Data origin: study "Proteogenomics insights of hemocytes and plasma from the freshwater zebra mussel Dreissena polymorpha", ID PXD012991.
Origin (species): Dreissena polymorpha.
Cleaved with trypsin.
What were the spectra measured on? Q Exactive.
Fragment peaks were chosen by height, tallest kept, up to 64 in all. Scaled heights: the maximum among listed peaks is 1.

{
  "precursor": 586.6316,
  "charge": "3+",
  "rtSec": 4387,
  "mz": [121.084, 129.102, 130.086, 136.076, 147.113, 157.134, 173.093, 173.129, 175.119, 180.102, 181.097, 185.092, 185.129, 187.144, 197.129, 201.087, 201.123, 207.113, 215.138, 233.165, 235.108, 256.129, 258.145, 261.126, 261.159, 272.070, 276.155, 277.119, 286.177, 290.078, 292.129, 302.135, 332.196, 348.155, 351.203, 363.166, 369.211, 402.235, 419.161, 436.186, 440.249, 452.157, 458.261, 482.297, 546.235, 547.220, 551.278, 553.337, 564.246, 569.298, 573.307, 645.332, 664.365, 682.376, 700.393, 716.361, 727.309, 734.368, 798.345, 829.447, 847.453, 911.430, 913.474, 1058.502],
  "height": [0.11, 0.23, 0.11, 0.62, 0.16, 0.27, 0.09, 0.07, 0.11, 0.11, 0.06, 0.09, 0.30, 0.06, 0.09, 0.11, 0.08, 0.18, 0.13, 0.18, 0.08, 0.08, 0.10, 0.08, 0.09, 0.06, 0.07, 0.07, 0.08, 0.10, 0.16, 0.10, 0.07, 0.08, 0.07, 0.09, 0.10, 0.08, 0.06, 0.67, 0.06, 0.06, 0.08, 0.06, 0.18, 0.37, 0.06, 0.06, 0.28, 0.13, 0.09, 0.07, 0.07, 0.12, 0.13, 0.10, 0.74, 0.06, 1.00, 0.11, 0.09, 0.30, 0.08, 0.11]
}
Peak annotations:
147.11  y_1 +K
276.16  y_2 +E
436.19  y_3 +C(cam)
564.25  y_4 +Q
727.31  y_5 +Y
798.35  y_6 +A
911.43  y_7 +L
1058.50  y_8 +F
185.13  b_2 +IA
700.39  b_7
847.45  b_8 +F
129.10  y_1-H2O
130.09  y_1-NH3
258.15  y_2-H2O
419.16  y_3-NH3
546.24  y_4-H2O
547.22  y_4-NH3
482.30  b_5-H2O
553.34  b_6-H2O
682.38  b_7-H2O
829.45  b_8-H2O
157.13  a_2
173.09  int. TA
187.14  int. LT-CO
197.13  int. LT-H2O
201.09  int. AE
207.11  int. AY-CO
215.14  int. LT
233.17  int. FL-CO
235.11  int. AY
261.16  int. FL
277.12  int. EF
286.18  int. ALT
292.13  int. YQ
302.14  int. TAE
332.20  int. FLA
348.16  int. AEF
363.17  int. AYQ
452.16  int. YQC(cam)
136.08  Imm-Y
Possible sequences: {"IALTTAEFLAYQC(cam)EK": "very strong"}
PTMs: carbamidomethylation on C13 | Theoretical neutral mass: 1756.8706 Da | Error: +1.4 ppm | Share of listed intensity explained: 80% | Protein: Vacuolar proton pump subunit B (DPMN_165853, A0A9D4EXM6) | Position in protein: 270-284 | Order not fixed by the main ion series: I1-A2, L3-E7